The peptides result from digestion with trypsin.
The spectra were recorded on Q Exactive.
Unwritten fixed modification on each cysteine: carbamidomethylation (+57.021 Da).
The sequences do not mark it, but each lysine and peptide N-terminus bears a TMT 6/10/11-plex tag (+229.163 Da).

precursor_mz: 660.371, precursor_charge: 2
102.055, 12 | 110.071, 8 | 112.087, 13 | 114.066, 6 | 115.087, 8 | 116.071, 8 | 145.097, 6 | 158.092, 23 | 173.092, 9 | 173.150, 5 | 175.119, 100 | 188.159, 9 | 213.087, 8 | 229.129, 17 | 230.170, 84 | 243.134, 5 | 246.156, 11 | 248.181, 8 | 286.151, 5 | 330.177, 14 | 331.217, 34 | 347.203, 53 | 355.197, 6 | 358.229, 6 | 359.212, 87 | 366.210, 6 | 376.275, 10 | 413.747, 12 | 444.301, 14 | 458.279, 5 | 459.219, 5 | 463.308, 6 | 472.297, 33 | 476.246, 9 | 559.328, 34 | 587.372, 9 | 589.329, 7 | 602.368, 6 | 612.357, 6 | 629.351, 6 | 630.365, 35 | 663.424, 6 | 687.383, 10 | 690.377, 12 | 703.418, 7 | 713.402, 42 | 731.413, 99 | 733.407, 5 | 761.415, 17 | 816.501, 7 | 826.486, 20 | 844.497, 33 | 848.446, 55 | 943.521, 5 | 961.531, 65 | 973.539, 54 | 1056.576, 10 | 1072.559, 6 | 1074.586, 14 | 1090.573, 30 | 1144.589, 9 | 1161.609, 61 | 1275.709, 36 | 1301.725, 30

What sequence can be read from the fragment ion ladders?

The neutral mass of the precursor (m/z 660.371, 2+) is 1318.727 Da.

The y series is read from the C-terminus and starts from water plus a proton (19.018):
y1 175.119: +156.101 = R
y2 246.156: +71.037 = A
y3 347.203: +101.047 = T
y4 476.246: +129.043 = E
y5 589.329: +113.083 = L/I
y6 690.377: +101.048 = T
y7 761.415: +71.038 = A
y8 848.446: +87.031 = S
y9 961.531: +113.085 = L/I
Gap between the last y ion and the whole peptide (MH+): 358.20 = E with the terminal +229.16

b ladder from the N-terminus, baseline proton = 1.007:
b1 359.212: +358.205 = E with the terminal +229.16
b2 472.297: +113.085 = L/I
b3 559.328: +87.031 = S
b4 630.365: +71.037 = A
b5 731.413: +101.048 = T
b6 844.497: +113.084 = L/I
b7 973.539: +129.042 = E
b8 1074.586: +101.047 = T
What remains between the final b ion and the whole peptide (MH+, less water)? 227.14 = a gap consistent with A + R, or L/I + N, or Q + V

Result: EISATIETAR, 1318.730 Da (calculated). The masses do not tell L from I, so that choice is not read from the ladders.

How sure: 0.99
Peak identities:
m/z 175.119: y1 +R
m/z 246.156: y2 +A
m/z 347.203: y3 +T
m/z 476.246: y4 +E
m/z 589.329: y5 +I
m/z 690.377: y6 +T
m/z 761.415: y7 +A
m/z 848.446: y8 +S
m/z 961.531: y9 +I
m/z 359.212: b1 +E
m/z 472.297: b2 +I
m/z 559.328: b3 +S
m/z 630.365: b4 +A
m/z 731.413: b5 +T
m/z 844.497: b6 +I
m/z 973.539: b7 +E
m/z 1074.586: b8 +T
m/z 158.092: y1-NH3
m/z 229.129: y2-NH3
m/z 330.177: y3-NH3
m/z 459.219: y4-NH3
m/z 943.521: y9-H2O
m/z 612.357: b4-H2O
m/z 713.402: b5-H2O
m/z 826.486: b6-H2O
m/z 1056.576: b8-H2O
m/z 331.217: a1
m/z 444.301: a2
m/z 602.368: a4
m/z 703.418: a5
m/z 816.501: a6
m/z 145.097: int(AT-CO)
m/z 173.092: int(AT)
m/z 243.134: int(IE)
m/z 102.055: E immonium
m/z 112.087: R-NH3 immonium
m/z 230.170: cleaved tag